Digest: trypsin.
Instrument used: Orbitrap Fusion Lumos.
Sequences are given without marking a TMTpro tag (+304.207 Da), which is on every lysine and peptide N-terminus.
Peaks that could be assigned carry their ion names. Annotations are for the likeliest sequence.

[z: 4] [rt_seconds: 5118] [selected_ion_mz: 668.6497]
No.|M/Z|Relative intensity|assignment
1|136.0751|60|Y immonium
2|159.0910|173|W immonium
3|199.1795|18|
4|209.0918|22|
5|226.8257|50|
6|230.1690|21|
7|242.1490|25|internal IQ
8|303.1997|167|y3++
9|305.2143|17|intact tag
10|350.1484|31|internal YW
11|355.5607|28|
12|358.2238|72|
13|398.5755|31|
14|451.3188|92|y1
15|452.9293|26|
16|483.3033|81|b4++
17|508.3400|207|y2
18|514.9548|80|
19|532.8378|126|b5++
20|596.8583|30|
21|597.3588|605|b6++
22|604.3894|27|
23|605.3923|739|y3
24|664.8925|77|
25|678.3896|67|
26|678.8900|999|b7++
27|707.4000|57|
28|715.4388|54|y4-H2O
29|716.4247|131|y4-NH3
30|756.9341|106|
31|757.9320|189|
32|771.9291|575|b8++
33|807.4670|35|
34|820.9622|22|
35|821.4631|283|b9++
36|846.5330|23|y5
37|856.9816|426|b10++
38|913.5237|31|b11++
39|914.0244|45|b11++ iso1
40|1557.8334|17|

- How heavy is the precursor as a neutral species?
  2670.570 Da, i.e. (m/z − 1.00728) × 4.

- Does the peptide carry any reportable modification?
  Modifications to report: none.

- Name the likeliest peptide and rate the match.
  GKGNVEYWVALIQPGK
Chance of being right: 99%

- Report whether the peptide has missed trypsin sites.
  The peptide has 1, after K2.

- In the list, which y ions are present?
  y1, y2, y3 and y5.